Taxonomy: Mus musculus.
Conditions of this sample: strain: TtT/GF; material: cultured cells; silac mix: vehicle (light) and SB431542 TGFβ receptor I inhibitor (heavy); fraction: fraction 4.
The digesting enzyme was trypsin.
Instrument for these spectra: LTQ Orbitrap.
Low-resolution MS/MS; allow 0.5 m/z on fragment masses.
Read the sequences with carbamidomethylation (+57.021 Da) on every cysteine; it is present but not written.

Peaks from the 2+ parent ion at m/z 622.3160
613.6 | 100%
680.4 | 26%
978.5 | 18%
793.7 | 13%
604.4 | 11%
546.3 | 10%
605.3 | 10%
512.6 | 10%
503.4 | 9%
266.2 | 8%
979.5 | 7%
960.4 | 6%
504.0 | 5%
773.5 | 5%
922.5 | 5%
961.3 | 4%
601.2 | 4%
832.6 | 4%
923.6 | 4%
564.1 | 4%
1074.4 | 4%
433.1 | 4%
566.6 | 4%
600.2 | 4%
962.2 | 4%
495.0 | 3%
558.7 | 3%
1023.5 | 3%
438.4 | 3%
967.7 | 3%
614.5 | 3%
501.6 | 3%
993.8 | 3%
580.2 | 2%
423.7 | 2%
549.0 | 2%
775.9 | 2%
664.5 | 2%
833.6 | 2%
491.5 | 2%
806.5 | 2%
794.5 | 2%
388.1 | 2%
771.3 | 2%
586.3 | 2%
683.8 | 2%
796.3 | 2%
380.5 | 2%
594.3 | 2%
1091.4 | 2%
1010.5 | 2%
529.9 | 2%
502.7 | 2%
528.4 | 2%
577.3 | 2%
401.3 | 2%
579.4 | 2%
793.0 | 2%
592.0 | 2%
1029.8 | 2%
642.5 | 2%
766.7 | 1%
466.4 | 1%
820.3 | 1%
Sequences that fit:
1) YGTELNQGDLK[Label:13C(6)] (prob. 0.99)
Mods: a heavy SILAC label on K11 | Formula: C47[13C]6H84N14O20 | Precursor mass error: -1.1 ppm | Intensity explained: 64% | Protein match: Striatin-3 (Strn3, Q9ERG2) | Location: 137-147 | Species: Mus musculus | Order taken from the database: Y1-G2, N6-Q7, G8-D9, L10-K11
Explained peaks: 266.2 y2; 433.1 b4-H2O; 438.4 y4; 503.4 y9-H2O²⁺; 512.6 y9²⁺; 546.3 b5-H2O; 613.6 precursor-H2O²⁺; 680.4 y6; 793.7 y7; 794.5 y7+i; 922.5 y8; 960.4 b9-H2O; 961.3 b9-H2O+i; 978.5 b9; 979.5 b9+i; 1023.5 y9; 1074.4 b10-NH3